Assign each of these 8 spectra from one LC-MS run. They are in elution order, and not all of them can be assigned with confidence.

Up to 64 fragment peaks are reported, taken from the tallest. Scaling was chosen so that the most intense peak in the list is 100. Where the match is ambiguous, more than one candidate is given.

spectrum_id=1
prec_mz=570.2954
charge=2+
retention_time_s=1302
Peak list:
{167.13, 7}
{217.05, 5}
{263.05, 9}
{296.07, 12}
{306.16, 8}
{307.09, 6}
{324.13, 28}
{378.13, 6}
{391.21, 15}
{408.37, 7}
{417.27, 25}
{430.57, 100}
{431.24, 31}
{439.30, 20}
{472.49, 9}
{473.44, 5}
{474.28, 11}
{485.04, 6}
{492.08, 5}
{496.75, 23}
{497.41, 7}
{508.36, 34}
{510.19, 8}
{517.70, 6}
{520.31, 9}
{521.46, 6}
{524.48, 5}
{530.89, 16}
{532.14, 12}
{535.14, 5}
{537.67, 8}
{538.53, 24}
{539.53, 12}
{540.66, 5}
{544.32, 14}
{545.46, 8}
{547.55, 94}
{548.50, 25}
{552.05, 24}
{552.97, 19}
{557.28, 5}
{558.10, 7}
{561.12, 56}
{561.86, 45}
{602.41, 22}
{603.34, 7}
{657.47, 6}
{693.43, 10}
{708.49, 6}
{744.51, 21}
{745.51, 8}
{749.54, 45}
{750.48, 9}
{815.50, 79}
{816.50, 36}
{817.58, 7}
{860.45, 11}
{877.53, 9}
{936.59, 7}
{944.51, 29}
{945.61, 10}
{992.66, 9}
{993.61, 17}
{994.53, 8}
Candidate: FDQFK[Carbamidomethyl]GNVK
Match confidence: likely
Annotation: b2 (263.05), b3 (391.21), y4 (417.27), y8²⁺ (496.75), b4-H2O (520.31), precursor-H2O²⁺ (561.12), y5 (602.41), y5+i (603.34), y6 (749.54), y6+i (750.48), y7 (877.53), y8 (992.66), b8 (993.61), b8+i (994.53)

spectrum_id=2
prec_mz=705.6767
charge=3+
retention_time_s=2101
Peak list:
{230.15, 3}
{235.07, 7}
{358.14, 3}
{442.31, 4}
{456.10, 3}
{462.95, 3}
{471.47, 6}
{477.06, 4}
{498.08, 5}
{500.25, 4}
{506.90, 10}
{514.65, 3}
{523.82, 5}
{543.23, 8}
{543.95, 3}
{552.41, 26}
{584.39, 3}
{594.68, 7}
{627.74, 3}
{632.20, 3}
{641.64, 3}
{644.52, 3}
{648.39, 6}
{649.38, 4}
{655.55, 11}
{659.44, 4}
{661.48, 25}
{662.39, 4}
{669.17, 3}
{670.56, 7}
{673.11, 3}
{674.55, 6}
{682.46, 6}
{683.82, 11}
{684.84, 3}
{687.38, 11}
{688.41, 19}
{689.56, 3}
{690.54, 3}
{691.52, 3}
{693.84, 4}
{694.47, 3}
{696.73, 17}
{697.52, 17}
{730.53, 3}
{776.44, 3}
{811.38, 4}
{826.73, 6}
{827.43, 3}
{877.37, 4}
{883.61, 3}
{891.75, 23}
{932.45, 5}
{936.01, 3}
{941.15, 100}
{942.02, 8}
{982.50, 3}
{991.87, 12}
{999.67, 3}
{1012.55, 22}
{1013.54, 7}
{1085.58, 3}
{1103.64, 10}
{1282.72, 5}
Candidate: KVDLQQNDAPETQK[Carbamidomethyl]EVTD
Match confidence: toss-up
Other contenders: KVDLQQNDAPETQKE[Carbamidomethyl]VTD, long shot
The peaks do not settle the modification site.
Annotation under the best match: y2 (235.07), b9²⁺ (506.90), y9²⁺ (552.41), b5 (584.39), y5 (648.39), b17-H2O³⁺ (655.55), b12-H2O²⁺ or b17³⁺ (661.48), b12²⁺ (670.56), b6-H2O (694.47), y6 (776.44), y7 (877.37), b15²⁺ (891.75), b16²⁺ (941.15), b17²⁺ (991.87), b9 (1012.55), b9+i (1013.54), y9 (1103.64)

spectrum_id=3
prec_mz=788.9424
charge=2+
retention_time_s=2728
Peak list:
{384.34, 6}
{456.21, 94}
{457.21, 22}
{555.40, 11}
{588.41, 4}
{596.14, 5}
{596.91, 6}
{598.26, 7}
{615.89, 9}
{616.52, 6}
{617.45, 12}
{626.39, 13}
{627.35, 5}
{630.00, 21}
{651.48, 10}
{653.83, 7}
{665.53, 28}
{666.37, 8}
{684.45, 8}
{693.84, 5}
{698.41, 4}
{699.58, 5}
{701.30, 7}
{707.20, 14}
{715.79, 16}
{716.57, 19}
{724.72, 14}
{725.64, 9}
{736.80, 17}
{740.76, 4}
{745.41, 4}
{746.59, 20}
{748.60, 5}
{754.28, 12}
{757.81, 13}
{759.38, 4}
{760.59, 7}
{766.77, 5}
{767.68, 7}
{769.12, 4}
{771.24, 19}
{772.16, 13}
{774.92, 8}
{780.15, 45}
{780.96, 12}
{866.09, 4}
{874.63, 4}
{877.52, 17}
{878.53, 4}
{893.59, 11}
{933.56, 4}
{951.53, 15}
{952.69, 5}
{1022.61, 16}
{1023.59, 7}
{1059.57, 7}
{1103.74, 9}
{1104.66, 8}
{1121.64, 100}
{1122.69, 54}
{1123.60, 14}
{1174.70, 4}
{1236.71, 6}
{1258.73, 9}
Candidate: ARIN[Deamidated]GIPAVEVHATK
Match confidence: toss-up
Annotation: y4 or b4 (456.21), y5 (555.40), b6 (626.39), b6+i (627.35), b12²⁺ (630.00), b13²⁺ (665.53), y6 (684.45), precursor-H2O²⁺ (780.15), b9 (893.59), y9-H2O (933.56), y9 (951.53), y9+i (952.69), b10 (1022.61), b10+i (1023.59), y11 (1121.64), y11+i (1122.69), y12 (1236.71), b12 (1258.73)

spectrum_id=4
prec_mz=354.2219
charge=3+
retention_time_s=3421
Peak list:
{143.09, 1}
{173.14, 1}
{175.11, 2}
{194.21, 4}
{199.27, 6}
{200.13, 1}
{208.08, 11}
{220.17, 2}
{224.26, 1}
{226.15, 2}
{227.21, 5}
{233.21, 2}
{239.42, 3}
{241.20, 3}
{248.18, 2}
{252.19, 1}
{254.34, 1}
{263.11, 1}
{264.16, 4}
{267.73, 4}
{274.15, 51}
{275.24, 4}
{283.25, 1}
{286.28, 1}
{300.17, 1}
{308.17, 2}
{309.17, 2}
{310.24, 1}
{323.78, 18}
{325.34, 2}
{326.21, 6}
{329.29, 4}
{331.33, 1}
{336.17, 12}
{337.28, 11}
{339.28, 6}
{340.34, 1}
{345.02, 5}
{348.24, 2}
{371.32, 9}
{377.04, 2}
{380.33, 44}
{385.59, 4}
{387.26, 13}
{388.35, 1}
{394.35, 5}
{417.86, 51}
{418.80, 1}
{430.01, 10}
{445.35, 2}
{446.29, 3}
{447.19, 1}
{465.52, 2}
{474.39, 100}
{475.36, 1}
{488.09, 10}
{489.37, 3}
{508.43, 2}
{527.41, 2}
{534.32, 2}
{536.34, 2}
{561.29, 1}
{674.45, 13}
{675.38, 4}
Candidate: ILK[Carbamidomethyl]DFIVR
Match confidence: toss-up
Other contenders: ILKD[Carbamidomethyl]FIVR, long shot
The peaks do not settle the modification site.
Annotation under the best match: y1 (175.11), a2 (199.27), b2 (227.21), b4²⁺ (264.16), y4²⁺ (267.73), y2 (274.15), y3 (387.26), y3+i (388.35), y6²⁺ (417.86), y7²⁺ (474.39), b5 (674.45), b5+i (675.38)

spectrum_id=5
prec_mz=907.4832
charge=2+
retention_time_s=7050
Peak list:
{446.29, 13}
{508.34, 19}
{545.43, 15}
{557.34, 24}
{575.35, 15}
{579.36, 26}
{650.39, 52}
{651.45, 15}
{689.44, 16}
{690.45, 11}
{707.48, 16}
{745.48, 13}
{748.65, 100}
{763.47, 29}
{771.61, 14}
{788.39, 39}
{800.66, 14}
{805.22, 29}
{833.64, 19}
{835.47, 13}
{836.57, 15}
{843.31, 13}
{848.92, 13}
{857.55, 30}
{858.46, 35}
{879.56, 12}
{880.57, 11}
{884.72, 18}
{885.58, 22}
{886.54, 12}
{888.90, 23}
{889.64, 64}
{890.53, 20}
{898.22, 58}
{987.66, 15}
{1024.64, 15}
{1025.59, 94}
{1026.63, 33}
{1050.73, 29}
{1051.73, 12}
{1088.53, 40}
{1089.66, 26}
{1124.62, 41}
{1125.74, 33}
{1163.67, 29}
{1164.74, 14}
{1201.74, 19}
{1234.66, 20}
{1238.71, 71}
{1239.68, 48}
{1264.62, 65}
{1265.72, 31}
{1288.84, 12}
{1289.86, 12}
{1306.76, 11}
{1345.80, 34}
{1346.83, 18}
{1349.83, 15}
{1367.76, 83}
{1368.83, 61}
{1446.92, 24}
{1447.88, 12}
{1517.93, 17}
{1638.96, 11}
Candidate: FGIKENVDFIAASFVR via the M+1 peak
Match confidence: near certain
Monoisotopic mass: 1811.9570 Da | Bonds covered: 12 of 15 | Source protein: Pyruvate kinase (pyk, Q99TG5) | Taxon: Staphylococcus aureus | Order not shown by the fragments: D8-F9, S13-V15
Annotation: b4 (446.29), y4 (508.34), b5-H2O (557.34), b5 (575.35), y5 (579.36), y6 (650.39), y6+i (651.45), b6 (689.44), y7-H2O (745.48), y13²⁺ (748.65), y7 (763.47), b7 (788.39), y14²⁺ (805.22), y15²⁺ (833.64), b8-H2O (885.58), b8-H2O+i (886.54), precursor-H2O²⁺ (898.22), y9 (1025.59), y9+i (1026.63), y10 (1124.62), y10+i (1125.74), b10 (1163.67), b10+i (1164.74), b11 (1234.66), y11 (1238.71), y11+i (1239.68), y12 (1367.76), y12+i (1368.83), b15 (1638.96)

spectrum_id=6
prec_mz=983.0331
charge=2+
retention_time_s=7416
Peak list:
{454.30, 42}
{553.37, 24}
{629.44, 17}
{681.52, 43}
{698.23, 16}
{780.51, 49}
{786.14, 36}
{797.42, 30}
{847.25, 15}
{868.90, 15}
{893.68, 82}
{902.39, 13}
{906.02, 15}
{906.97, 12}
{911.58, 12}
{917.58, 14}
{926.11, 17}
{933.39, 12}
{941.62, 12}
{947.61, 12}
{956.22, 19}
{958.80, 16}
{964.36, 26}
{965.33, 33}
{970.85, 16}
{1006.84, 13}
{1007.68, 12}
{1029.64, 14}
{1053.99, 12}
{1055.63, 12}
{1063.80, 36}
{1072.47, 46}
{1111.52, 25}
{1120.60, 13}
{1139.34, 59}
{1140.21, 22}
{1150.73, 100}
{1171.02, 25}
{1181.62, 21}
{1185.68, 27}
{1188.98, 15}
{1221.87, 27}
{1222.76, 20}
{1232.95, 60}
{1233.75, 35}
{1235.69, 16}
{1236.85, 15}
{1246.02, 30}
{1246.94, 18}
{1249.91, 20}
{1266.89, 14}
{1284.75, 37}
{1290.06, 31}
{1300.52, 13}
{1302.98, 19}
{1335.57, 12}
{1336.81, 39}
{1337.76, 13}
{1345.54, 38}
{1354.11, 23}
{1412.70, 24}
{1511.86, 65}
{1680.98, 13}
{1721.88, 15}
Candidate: [Carbamidomethyl]-LNNDDSVSGILVQVPLPK
Match confidence: toss-up
Annotation: y4 (454.30), y5 (553.37), b5 (629.44), y6 (681.52), b6-H2O (698.23), y7 (780.51), b7-H2O (797.42), y8 (893.68), b8 (902.39), y9 (1006.84), b10-NH3 (1055.63), y10 (1063.80), b10 (1072.47), y11 (1150.73), b11 (1185.68), y12 (1249.91), b12 (1284.75), y13 (1336.81), y13+i (1337.76), b13 (1412.70), b14 (1511.86), y16 (1680.98), b16 (1721.88)

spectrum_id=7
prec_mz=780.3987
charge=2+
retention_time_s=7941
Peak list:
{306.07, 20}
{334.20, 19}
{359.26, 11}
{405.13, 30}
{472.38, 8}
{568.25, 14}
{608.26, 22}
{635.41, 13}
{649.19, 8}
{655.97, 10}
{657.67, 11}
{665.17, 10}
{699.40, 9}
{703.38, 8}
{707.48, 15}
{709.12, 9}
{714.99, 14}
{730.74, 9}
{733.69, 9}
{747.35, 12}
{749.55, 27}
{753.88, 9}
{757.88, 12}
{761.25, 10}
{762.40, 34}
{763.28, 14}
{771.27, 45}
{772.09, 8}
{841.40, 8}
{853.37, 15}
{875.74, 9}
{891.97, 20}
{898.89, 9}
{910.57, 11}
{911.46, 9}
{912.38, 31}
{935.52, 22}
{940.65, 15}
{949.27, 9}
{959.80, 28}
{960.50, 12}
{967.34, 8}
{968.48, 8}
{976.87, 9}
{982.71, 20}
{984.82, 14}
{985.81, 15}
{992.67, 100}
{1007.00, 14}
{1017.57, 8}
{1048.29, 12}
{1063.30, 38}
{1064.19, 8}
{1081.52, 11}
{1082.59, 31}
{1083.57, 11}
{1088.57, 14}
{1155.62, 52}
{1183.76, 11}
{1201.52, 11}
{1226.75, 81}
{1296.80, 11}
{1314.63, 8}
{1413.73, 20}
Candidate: [Carbamidomethyl]-FEAYGWNYLLVK
Match confidence: toss-up
Other contenders: FE[Carbamidomethyl]AYGWNYLLVK, long shot
The peaks do not settle the modification site.
Annotation under the best match: a2 (306.07), b2 (334.20), y3 (359.26), b3 (405.13), y4 (472.38), b4 (568.25), y5 (635.41), y6 (749.55), precursor-H2O²⁺ (771.27), y7 (935.52), y8 (992.67), b8 (1088.57), y9 (1155.62), b9 (1201.52), y10 (1226.75), b10-H2O (1296.80), b10 (1314.63), b11 (1413.73)

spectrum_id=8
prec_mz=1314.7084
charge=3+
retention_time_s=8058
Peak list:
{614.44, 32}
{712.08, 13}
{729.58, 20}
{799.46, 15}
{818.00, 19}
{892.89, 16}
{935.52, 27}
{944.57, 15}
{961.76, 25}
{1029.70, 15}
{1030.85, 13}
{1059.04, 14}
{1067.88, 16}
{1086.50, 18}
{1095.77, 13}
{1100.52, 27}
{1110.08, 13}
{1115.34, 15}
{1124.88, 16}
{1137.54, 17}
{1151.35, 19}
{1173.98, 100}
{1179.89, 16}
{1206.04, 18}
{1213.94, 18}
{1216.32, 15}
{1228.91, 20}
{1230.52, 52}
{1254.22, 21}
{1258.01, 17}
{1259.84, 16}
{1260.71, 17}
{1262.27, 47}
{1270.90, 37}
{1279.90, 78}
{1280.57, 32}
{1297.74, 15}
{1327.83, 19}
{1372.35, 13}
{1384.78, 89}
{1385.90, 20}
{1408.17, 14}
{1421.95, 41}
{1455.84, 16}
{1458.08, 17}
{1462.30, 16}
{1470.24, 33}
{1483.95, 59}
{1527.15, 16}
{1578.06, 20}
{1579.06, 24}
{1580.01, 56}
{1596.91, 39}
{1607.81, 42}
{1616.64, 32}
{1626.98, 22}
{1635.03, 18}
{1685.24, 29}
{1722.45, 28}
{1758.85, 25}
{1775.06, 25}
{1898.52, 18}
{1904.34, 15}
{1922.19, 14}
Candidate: VAVAGGIK[Carbamidomethyl]PDTIKDIVAESPDLVIVGGGIANADDPVEAAK
Match confidence: long shot
Other contenders: [Carbamidomethyl]-VAVAGGIKPDTIKDIVAESPDLVIVGGGIANADDPVEAAK, long shot; VAVAGGIKPDTIK[Carbamidomethyl]DIVAESPDLVIVGGGIANADDPVEAAK, long shot; VAVAGGIKPD[Carbamidomethyl]TIKDIVAESPDLVIVGGGIANADDPVEAAK, long shot
The peaks do not settle the modification site.
Annotation under the best match: y6 (614.44), b14²⁺ (712.08), y7 (729.58), b16²⁺ (818.00), b19²⁺ (961.76), y10 (1029.70), b21²⁺ (1067.88), y11 (1100.52), b22-H2O²⁺ (1115.34), b23²⁺ (1173.98), b12 (1179.89), y12 (1213.94), b24²⁺ (1230.52), y26²⁺ (1260.71), y13 (1270.90), b25²⁺ (1279.90), y14 (1327.83), y15 (1384.78), y15+i (1385.90), b29²⁺ (1421.95), y16 (1483.95), y17 (1596.91), b33²⁺ (1607.81), b16 (1635.03), b39²⁺ (1898.52), b19 or y39²⁺ (1922.19)

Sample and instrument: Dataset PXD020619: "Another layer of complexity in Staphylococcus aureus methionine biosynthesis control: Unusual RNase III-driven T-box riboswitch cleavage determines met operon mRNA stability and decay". Species of origin: Staphylococcus aureus subsp. aureus str. Newman. Recorded for this sample: strain: Newman; material: cells; medium: chemically defined medium without methionine; treatment: methionine addition after methionine deprivation; dose: 10 mM methionine; time: 240 min after methionine addition; method: Orbitrap Elite, label-free. Cleaved with trypsin. Ion dissociation was performed by CID. Fragment masses are of low resolution, good to about 0.5 m/z.